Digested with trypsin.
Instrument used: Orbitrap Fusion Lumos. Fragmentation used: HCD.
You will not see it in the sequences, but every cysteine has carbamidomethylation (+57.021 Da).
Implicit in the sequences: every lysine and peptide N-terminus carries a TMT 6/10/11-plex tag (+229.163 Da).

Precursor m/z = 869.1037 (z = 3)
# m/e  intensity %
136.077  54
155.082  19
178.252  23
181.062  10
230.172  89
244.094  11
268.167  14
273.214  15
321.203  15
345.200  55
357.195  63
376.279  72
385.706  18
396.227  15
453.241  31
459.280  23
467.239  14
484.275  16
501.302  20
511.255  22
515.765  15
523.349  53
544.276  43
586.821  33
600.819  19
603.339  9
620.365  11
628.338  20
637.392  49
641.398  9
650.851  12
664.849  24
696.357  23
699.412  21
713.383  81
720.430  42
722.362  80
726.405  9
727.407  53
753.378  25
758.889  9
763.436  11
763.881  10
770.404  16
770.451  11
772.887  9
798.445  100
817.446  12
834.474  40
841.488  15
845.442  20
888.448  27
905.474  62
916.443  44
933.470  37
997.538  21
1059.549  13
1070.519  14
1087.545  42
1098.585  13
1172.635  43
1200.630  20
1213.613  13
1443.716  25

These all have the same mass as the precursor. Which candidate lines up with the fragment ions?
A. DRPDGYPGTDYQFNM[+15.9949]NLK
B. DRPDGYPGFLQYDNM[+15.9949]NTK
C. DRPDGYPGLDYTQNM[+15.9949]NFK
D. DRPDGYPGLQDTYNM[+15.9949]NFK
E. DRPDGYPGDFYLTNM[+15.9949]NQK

The answer is D.

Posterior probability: 99%
Peak labels: 230.172: cleaved tag | 713.383: b4 | 722.362: b11^2 | 376.279: y1 | 357.195: b4^2 | 905.474: a6 | 345.200: b1 | 136.077: Y immonium | 523.349: y2 | 637.392: y3 | 916.443: b6-NH3 | 544.276: b8^2 | 1172.635: a9 | 1087.545: b8 | 720.430: y4-CH4SO | 834.474: y5-CH4SO | 933.470: b6 | 753.378: b5-NH3 | 1443.716: b11 | 664.849: b10^2 | 696.357: b4-NH3 | 511.255: internal-PGLQD | 997.538: y6-CH4SO | 1200.630: b9 | 501.302: b2 | 600.819: b9^2 | 155.082: internal-PG | 385.706: b5^2 | 484.275: b2-NH3 | 770.404: b5 | 396.227: internal-PGLQ | 515.765: b7^2 | 268.167: internal-PGL | 1070.519: b8-NH3 | 467.239: b6^2 | 1213.613: y8-CH4SO | 1098.585: y7-CH4SO | 1059.549: a8 | 244.094: internal-QD | 620.365: y3-NH3 | 763.881: b12-H2O^2 | 772.887: b12^2